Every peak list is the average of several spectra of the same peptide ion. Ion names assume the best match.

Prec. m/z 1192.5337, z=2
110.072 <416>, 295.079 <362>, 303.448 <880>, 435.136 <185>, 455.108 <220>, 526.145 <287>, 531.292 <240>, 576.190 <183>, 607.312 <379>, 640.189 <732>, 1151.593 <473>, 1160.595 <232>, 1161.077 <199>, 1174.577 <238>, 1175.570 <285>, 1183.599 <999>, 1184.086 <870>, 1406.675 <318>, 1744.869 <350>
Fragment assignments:
- y5, 607.312
- y12, 1406.675
- y15 +PQL, 1744.869
- b2 +M(+15.99)M(+15.99), 295.079
- b3 +C(+57.02), 455.108
- b4 +A, 526.145
- b5 +N, 640.189
- b5-64, 576.190
Likeliest peptide: M(+15.99)M(+15.99)C(+57.02)ANPQLNELDNTISEMLK [highly likely, 90%]
Molecular formula: C96H162N26O36S4; Theoretical neutral mass: 2383.0528 Da; Matched intensity: 36%; Protein match: Heat shock protein HslJ (hslJ, P52644); Protein's organism: Escherichia coli; Residues whose order the peaks leave open: P6-L8, N9-I15, S16-K20

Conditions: The material is from Escherichia coli. Fragmentation technique: HCD.